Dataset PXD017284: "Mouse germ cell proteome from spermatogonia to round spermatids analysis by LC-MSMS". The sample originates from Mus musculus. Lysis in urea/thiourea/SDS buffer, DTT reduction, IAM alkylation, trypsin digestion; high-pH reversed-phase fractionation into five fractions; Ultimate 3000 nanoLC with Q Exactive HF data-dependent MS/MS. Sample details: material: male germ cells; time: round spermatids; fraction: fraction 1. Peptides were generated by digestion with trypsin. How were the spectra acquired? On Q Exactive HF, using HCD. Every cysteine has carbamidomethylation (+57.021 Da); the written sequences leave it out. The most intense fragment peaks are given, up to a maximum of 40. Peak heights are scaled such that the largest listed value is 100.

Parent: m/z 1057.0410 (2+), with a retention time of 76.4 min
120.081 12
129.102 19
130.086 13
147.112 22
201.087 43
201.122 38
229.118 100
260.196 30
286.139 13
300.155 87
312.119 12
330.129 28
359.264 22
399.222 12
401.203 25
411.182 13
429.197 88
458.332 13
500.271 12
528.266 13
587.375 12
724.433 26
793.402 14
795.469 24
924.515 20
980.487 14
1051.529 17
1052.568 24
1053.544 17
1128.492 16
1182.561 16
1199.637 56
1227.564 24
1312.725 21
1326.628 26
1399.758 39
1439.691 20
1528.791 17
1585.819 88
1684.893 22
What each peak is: 147.11 (y1+); 260.20 (y2+); 359.26 (y3+); 458.33 (y4+); 587.38 (y5+); 724.43 (y6+); 795.47 (y7+); 924.52 (y8+); 1052.57 (y9+); 1199.64 (y10+); 1312.73 (y11+); 1399.76 (y12+); 1528.79 (y13+); 1585.82 (y14+); 1684.89 (y15+); 229.12 (b2+); 300.16 (b3+); 429.20 (b4+); 528.27 (b5+); 129.10 (y1-H2O+); 130.09 (y1-NH3+); 411.18 (b4-H2O+); 201.12 (a2+); 401.20 (a4+); 500.27 (a5+); 201.09 (internal EA); 286.14 (internal EVG); 312.12 (internal EAE-H2O); 330.13 (internal EAE); 120.08 (immonium F)
Best hit: VEAEVGESLFQEAHEVVLK, probability 99%
PTMs: none; Calculated monoisotopic mass: 2112.0739 Da; Error: -3.1 ppm; Cleavages seen: 17 of 18; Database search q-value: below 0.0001; Measured neutral mass: 2112.067 Da; Order taken from the database: V1-E2